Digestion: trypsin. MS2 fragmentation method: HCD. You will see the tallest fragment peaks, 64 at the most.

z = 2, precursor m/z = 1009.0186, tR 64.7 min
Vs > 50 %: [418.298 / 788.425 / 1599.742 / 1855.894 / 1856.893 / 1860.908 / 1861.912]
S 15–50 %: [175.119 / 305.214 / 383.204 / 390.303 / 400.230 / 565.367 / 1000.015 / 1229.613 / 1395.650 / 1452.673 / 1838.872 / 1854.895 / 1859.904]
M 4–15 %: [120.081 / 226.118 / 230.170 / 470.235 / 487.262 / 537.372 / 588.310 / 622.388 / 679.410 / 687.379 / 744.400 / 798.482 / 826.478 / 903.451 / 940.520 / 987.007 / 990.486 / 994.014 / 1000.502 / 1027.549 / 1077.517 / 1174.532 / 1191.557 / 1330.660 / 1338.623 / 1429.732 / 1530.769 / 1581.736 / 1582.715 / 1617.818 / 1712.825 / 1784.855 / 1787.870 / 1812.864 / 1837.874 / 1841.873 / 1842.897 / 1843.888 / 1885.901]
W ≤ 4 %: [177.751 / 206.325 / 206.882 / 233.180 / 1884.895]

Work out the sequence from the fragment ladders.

From precursor m/z 1009.0186 and charge 2+, the neutral mass comes to 2016.023 Da.

From a start of water plus a proton (19.018), the y ions read from the C-terminal end:
y1 175.119: +156.101 = R
y3 400.230: +225.111 = a gap that fits P + Q (order open)
y4 487.262: +87.032 = S
y5 588.310: +101.048 = T
y6 687.379: +99.069 = V
y7 788.425: +101.046 = T
y8 903.451: +115.026 = D
y9 990.486: +87.035 = S
y10 1077.517: +87.031 = S
y11 1191.557: +114.040 = N
y12 1338.623: +147.066 = F
y13 1395.650: +57.027 = G
y14 1452.673: +57.023 = G
y15 1599.742: +147.069 = F
Last y -> MH+ (whole peptide): 417.29 = L/I with the terminal +304.21

b ladder, read from the N-terminal end, beginning with a proton (1.007):
b1 418.298: +417.291 = L/I with the terminal +304.21
b2 565.367: +147.069 = F
b3 622.388: +57.021 = G
b4 679.410: +57.022 = G
b5 826.478: +147.068 = F
b6 940.520: +114.042 = N
b7 1027.549: +87.029 = S
b9 1229.613: +202.064 = a gap that fits A + M, or D + S (order open)
b10 1330.660: +101.047 = T
b11 1429.732: +99.072 = V
b12 1530.769: +101.037 = T
b13 1617.818: +87.049 = S
End of the b ladder to MH+ - H2O: 381.20 = residues not identified by this step

Partial sequence: (tmtpro)-LFGGFNSSDTVTS[225.111 Da]R. Any L could be I.

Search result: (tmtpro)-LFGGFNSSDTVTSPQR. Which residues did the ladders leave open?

Gap 225.111 -> PQ (225.111)
The whole peptide comes to 2016.024 Da, against 2016.023 measured.

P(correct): 99%
Annotation: 120.081 = immonium F, 175.119 = y1, 226.118 = int PQ, 305.214 = cleaved tag, 383.204 = y3-NH3, 390.303 = a1, 400.230 = y3, 418.298 = b1, 470.235 = y4-NH3, 487.262 = y4, 537.372 = a2, 565.367 = b2, 588.310 = y5, 622.388 = b3, 679.410 = b4, 687.379 = y6, 788.425 = y7, 798.482 = a5, 826.478 = b5, 903.451 = y8, 940.520 = b6, 990.486 = y9, 1000.015 = precursor-H2O++, 1000.502 = precursor-NH3++, 1027.549 = b7, 1077.517 = y10, 1174.532 = y11-NH3, 1191.557 = y11, 1229.613 = b9, 1330.660 = b10, 1338.623 = y12, 1395.650 = y13, 1429.732 = b11, 1452.673 = y14, 1530.769 = b12, 1581.736 = y15-H2O, 1582.715 = y15-NH3, 1599.742 = y15, 1617.818 = b13